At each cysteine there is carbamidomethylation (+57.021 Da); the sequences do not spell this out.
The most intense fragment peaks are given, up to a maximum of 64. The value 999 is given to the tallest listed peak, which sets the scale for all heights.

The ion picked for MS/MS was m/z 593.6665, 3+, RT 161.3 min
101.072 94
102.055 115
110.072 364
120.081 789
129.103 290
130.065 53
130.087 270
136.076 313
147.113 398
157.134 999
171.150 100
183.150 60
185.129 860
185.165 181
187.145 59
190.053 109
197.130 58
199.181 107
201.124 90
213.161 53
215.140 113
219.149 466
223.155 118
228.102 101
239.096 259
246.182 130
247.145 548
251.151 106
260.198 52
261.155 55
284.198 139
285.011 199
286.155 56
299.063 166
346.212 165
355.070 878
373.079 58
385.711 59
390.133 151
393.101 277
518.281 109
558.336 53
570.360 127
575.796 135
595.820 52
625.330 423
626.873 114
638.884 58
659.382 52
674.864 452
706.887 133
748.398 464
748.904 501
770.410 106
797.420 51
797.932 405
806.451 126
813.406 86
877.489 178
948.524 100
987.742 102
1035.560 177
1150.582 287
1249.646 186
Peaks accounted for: 147.11: y1 +K, 246.18: y2 +V, 659.38: y5 +QRE, 806.45: y6 +F, 877.49: y7 +A, 948.52: y8 +A, 1035.56: y9 +S, 518.28: y9^2, 1150.58: y10 +D, 575.80: y10^2, 1249.65: y11 +V, 625.33: y11^2, 674.86: y12^2 +V, 748.40: y13^2 +F, 797.93: y14^2 +V, 185.13: b2 +AI, 284.20: b3 +V, 129.10: y1-18, 130.09: y1-17, 157.13: a2, 185.17: int(IV-28), 213.16: int(IV), 219.15: int(VF-28), 247.15: int(VF), 346.21: int(VFV), 101.07: immonium Q, 102.06: immonium E, 120.08: immonium F, 748.90: y13^2 M+1
Best hit: AIVFVVDSAAFQREVK (99%)
Source protein: Signal recognition particle receptor subunit beta (SRPRB, Q9Y5M8); Residues: 138-153; Species: Homo sapiens; Order not fixed by the main ion series: A1-I2, Q12-E14

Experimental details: Source organism: Homo sapiens. Sample details: method: Q Exactive, LC-MS/MS. The protease used was trypsin. Peptides were fragmented with HCD.